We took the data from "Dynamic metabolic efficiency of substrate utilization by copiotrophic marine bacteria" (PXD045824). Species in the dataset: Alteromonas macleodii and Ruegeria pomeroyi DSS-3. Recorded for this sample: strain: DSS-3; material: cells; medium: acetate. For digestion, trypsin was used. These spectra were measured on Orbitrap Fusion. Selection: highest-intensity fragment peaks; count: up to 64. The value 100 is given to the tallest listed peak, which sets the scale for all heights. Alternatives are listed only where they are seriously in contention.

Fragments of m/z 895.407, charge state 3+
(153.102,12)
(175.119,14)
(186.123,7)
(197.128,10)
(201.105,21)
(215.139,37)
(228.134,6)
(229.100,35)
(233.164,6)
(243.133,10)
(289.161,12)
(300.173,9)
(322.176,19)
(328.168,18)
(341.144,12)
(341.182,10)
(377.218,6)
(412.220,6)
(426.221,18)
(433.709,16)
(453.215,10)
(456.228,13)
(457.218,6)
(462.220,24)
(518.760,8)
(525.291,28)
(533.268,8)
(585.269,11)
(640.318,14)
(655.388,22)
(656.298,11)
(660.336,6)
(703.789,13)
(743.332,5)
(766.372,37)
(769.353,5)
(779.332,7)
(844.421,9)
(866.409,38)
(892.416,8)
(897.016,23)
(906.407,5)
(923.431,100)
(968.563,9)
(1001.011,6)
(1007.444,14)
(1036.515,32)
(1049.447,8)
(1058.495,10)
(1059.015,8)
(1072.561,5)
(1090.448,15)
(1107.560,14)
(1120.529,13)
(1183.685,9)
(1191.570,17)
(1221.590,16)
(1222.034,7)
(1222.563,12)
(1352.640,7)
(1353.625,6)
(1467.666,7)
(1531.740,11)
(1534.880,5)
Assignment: ELPMVQEASTMDMNALGPEDVHNR
Match probability: 0.99
PTMs: none
Calculated monoisotopic mass: 2683.2040 Da
Share of listed intensity explained: 59%
Organism: Ruegeria pomeroyi
Observed mass: 2683.199 Da
Matched peaks: 175.119 is y1 | 201.105 is internal PM-CO | 215.139 is a2 | 228.134 is internal VQ | 229.100 is internal PM | 243.133 is b2 | 289.161 is y2 | 322.176 is b3-H2O | 328.168 is internal PMV | 426.221 is y3 | 433.709 is y7^2 | 453.215 is b4-H2O | 456.228 is internal PMVQ | 462.220 is y8^2 | 518.760 is y9^2 | 525.291 is y4 | 585.269 is internal PMVQE | 640.318 is y5 | 769.353 is y6 | 866.409 is y7 | 906.407 is y8-NH3 | 923.431 is y8 | 1036.515 is y9 | 1049.447 is y19-NH3^2 | 1107.560 is y10 | 1221.590 is y11 | 1352.640 is y12 | 1467.666 is y13